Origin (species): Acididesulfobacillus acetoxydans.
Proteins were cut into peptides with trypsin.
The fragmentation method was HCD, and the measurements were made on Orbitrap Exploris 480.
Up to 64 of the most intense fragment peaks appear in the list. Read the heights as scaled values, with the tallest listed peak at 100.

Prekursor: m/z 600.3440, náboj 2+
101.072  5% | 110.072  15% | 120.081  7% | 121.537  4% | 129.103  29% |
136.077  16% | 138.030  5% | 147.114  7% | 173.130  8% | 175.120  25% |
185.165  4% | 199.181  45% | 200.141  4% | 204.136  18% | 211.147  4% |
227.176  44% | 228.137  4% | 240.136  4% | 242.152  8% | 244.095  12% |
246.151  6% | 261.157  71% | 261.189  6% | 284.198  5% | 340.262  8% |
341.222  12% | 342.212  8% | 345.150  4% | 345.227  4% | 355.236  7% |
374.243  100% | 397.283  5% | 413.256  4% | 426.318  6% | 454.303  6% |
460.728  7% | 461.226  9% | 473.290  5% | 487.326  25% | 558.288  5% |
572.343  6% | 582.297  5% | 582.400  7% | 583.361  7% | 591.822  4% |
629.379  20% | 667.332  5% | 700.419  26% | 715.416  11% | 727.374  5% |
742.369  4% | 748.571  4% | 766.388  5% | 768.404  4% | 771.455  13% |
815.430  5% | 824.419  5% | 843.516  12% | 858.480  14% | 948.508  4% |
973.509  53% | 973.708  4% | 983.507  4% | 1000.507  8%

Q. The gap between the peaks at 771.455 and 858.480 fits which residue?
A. Taking the difference yields 87.025, in agreement with serine (S), residue mass 87.032.

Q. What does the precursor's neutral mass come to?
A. In daltons, 1198.673, from (m/z − 1.00728) × 2.

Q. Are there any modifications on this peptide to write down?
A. No modification to report.

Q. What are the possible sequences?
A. LIDSAAGVVAQR
Assignment confidence: near certain
Alternative assignments: n/a

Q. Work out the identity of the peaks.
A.
  101.072 immonium Q
  175.120 y1
  199.181 a2
  227.176 b2
  228.137 internal-AGV
  473.290 y4
  572.343 y5
  591.822 precursor-NH3^2
  629.379 y6
  700.419 y7
  771.455 y8
  858.480 y9
  973.509 y10

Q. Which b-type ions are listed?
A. b2.

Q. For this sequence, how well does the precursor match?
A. The calculated m/z equals 600.3408; accordingly, the error equals +5.4 ppm.

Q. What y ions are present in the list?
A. y1, y4, y5, y6, y7, y8, y9 and y10.